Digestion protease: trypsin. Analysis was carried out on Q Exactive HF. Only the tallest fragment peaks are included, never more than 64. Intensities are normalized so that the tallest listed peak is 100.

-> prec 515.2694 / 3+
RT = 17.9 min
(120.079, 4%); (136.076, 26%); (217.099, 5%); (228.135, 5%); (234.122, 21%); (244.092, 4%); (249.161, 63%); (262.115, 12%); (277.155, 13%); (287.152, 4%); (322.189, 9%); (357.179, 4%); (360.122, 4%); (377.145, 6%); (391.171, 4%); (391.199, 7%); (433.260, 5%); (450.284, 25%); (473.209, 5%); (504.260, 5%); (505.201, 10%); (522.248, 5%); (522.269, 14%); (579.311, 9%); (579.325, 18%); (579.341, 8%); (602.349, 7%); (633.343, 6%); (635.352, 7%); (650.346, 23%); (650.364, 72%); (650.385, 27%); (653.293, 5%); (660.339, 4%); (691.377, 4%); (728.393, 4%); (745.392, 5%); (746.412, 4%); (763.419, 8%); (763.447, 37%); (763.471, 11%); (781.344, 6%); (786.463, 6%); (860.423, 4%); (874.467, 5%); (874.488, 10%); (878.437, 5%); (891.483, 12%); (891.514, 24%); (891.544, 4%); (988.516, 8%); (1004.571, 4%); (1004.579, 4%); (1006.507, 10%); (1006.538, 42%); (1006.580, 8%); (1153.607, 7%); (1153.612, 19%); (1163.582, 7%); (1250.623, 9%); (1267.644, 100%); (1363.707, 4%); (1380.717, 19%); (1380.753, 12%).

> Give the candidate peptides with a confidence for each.
YLNFDQIAEFRK (confidence 0.99)

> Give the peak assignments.
120.079 is Imm-F, 136.076 is Imm-Y, 228.135 is int(LN), 244.092 is int(DQ), 249.161 is a2, 277.155 is b2, 357.179 is int(DQI), 377.145 is int(NFD), 391.199 is b3, 433.260 is y3-17, 450.284 is y3, 504.260 is int(AEFR), 505.201 is int(NFDQ), 579.325 is y4, 633.343 is y5-17, 650.364 is y5, 653.293 is b5, 763.447 is y6, 781.344 is b6, 874.488 is y7-17, 891.514 is y7, 988.516 is y8-18, 1006.538 is y8, 1153.607 is y9, 1250.623 is y10-17, 1267.644 is y10, 1363.707 is y11-17, 1380.717 is y11

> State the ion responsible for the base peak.
m/z: 1267.644 | Ion: y10 | Description: the last 10 residues (NFDQIAEFRK), charge 1+

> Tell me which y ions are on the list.
y3, y4, y5, y6, y7, y8, y9, y10 and y11.

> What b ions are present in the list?
b2, b3, b5 and b6.